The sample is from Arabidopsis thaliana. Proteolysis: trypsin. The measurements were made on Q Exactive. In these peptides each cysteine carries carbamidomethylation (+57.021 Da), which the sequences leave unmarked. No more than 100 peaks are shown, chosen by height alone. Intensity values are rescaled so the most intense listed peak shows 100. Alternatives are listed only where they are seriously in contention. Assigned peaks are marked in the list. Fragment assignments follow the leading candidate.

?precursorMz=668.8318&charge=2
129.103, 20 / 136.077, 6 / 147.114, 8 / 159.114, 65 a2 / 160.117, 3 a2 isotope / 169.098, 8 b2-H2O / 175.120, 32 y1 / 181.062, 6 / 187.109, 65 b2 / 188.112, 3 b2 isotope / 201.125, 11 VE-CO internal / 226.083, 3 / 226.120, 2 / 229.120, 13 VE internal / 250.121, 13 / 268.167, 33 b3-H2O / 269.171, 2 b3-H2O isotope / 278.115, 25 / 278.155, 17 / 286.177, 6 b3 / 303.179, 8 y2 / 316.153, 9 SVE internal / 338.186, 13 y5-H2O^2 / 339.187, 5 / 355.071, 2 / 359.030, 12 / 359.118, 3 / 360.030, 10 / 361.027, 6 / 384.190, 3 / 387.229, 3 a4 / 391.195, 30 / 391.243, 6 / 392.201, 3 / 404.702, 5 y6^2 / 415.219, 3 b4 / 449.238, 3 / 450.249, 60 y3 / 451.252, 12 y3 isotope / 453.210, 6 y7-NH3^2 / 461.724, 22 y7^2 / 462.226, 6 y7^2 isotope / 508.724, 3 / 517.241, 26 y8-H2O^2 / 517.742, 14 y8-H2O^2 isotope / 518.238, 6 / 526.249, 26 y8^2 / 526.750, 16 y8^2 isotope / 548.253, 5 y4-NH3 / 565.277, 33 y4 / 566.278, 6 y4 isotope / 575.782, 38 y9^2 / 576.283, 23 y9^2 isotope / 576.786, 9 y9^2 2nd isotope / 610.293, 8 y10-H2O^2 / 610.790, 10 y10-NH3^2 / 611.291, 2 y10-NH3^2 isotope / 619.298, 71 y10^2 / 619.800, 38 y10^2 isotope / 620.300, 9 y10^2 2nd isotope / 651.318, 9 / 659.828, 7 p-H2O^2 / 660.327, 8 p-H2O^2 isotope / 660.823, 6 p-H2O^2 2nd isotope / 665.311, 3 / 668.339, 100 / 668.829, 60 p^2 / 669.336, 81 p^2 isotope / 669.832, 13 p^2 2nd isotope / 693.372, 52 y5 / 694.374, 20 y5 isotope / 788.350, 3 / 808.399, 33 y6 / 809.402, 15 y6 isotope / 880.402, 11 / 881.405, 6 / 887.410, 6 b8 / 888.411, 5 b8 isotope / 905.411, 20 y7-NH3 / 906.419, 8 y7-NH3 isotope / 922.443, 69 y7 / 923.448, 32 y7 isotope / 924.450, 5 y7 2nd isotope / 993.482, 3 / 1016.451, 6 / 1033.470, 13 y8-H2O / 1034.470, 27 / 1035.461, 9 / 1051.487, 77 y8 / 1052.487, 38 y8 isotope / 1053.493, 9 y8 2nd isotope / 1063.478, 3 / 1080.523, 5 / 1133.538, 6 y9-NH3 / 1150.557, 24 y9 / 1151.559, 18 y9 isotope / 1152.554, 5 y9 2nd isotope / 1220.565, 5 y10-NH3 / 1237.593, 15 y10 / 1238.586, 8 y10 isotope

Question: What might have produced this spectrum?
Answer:
* VSVENDKDFQR	0.99

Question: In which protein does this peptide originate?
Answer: Phosphoethanolamine N-methyltransferase 2 (NMT2, Q944H0), residues 229 to 239; the same sequence is also encoded elsewhere (other genes: 4).

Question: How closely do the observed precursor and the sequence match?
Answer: Calc. m/z 668.8282, error +5.3 ppm.